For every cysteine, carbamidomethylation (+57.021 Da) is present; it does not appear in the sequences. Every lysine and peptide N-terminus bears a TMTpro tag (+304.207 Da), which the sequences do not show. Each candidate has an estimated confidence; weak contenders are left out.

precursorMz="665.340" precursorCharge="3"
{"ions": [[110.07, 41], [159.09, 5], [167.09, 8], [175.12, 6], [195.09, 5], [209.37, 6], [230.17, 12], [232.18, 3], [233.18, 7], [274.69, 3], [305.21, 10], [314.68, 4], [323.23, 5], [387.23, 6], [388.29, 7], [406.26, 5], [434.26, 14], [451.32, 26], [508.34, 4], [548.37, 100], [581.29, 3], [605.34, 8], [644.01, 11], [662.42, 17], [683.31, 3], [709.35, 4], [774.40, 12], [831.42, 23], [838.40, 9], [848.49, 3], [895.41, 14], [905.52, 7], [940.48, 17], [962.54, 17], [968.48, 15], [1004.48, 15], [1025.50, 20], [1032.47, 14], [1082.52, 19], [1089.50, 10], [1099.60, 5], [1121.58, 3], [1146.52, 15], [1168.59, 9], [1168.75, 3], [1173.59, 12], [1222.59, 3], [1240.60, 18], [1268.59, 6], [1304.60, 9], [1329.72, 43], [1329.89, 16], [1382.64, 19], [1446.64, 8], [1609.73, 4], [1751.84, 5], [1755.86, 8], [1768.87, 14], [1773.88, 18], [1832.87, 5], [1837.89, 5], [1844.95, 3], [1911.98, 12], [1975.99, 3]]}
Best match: EM(ox)QEGHGGWNPK - very strong, 99%
Modifications: oxidation on M2
Formula: C74[13C]14H134N20[15N]4O26S
Monoisotopic mass: 1992.9973 Da
Explained intensity: 63%
Backbone bonds with an ion: 11 of 11
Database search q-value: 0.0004
Protein match: E3 ubiquitin-protein ligase MIB2 (MIB2, A0A9F2WA92)
Measured neutral mass: 1992.998 Da
Ion assignments: 451.32 -> y1 | 548.37 -> y2 | 274.69 -> y2(2+) | 662.42 -> y3 | 848.49 -> y4 | 905.52 -> y5 | 962.54 -> y6 | 1099.60 -> y7 | 434.26 -> b1 | 581.29 -> b2 | 709.35 -> b3 | 838.40 -> b4 | 895.41 -> b5 | 1032.47 -> b6 | 1089.50 -> b7 | 1146.52 -> b8 | 1446.64 -> b10 | 774.40 -> b4-64 | 831.42 -> b5-64 | 968.48 -> b6-64 | 1025.50 -> b7-64 | 1082.52 -> b8-64 | 1268.59 -> b9-64 | 1382.64 -> b10-64 | 406.26 -> a1 | 1004.48 -> a6 | 644.01 -> precursor-64(3+) | 167.09 -> int GH-28 | 195.09 -> int GH | 110.07 -> immonium H | 159.09 -> immonium W | 305.21 -> intact tag

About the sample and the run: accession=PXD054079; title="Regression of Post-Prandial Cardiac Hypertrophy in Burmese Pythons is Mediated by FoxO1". The sample comes from Python bivittatus. Recorded for this sample: material: heart ventricle tissue; mixed: pooled feeding timepoints (TMT multiplex). The proteins were cleaved with trypsin. Tandem mass spectra were obtained on Q Exactive HF-X. Multiply charged fragments may be listed at their singly charged m/z, since the data were charge-deconvoluted.